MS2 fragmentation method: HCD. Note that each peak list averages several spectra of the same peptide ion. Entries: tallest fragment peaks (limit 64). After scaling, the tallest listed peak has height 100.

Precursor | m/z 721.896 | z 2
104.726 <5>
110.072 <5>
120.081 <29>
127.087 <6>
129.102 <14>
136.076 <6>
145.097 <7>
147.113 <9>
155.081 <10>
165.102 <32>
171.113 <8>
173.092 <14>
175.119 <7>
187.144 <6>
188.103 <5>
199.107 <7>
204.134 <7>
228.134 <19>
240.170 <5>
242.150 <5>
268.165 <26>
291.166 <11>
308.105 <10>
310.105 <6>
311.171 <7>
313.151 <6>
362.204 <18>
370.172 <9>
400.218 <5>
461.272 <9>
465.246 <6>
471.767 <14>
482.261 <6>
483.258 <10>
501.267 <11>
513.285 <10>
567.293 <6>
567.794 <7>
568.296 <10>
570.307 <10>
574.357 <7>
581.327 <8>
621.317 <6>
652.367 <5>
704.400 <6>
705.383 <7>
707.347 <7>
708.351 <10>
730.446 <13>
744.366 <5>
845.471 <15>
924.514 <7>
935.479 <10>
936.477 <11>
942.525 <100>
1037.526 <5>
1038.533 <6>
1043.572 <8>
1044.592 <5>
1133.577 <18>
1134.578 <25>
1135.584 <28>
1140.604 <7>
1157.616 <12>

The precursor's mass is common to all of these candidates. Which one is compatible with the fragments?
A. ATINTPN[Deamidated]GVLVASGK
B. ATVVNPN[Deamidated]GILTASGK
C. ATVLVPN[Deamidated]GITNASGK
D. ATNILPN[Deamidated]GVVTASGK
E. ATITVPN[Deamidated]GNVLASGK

Option A.

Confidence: 0.99
Annotated peaks: y1-H2O = 129.102 | a2 = 145.097 | y1 = 147.113 | b2-H2O = 155.081 | int. VA = 171.113 | b2 = 173.092 | int. TP = 199.107 | y2 = 204.134 | int. IN = 228.134 | b3-H2O = 268.165 | y3 = 291.166 | int. NTP = 313.151 | y4 = 362.204 | b4 = 400.218 | y5 = 461.272 | y10 2+ = 471.767 | int. PN[Deamidated]GVL = 482.261 | b5-H2O = 483.258 | b5 = 501.267 | y11-H2O 2+ = 513.285 | y12-H2O 2+ = 570.307 | y6 = 574.357 | int. PN[Deamidated]GVLV = 581.327 | y8 = 730.446 | y9 = 845.471 | y10-H2O = 924.514 | y10 = 942.525 | y11 = 1043.572 | y11 iso1 = 1044.592 | y12 = 1157.616